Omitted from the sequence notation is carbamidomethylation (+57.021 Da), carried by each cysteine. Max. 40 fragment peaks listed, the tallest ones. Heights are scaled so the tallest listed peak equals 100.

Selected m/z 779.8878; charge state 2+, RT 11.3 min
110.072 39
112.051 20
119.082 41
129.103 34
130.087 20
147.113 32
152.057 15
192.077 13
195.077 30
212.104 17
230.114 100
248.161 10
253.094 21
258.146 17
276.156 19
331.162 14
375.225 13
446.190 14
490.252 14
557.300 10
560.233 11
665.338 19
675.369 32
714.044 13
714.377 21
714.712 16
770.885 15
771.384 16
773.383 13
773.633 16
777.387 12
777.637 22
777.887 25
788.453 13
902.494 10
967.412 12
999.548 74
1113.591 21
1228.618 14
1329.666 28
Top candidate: TQTDNPNLGKDVEK (99%)
Chemical formula: C64H107N19O26
Calculated mass: 1557.7635 Da
Precursor error: -1.5 ppm
Bond coverage: 11 of 13
Residues whose order the peaks leave open: T1-Q2, G9-K10
Peaks accounted for: 129.10 [y1-H2O], 130.09 [y1-NH3], 147.11 [y1], 212.10 [b2-H2O], 230.11 [b2], 258.15 [y2-H2O], 276.16 [y2], 331.16 [b3], 375.23 [y3], 446.19 [b4], 490.25 [y4], 557.30 [y10++], 560.23 [b5], 665.34 [y12++], 675.37 [y6], 770.89 [precursor-H2O++], 771.38 [precursor-NH3++], 788.45 [y7], 902.49 [y8], 999.55 [y9], 1113.59 [y10], 1228.62 [y11], 1329.67 [y12]

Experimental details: Protease: trypsin. Recorded with HCD fragmentation (instrument: Orbitrap Fusion Lumos).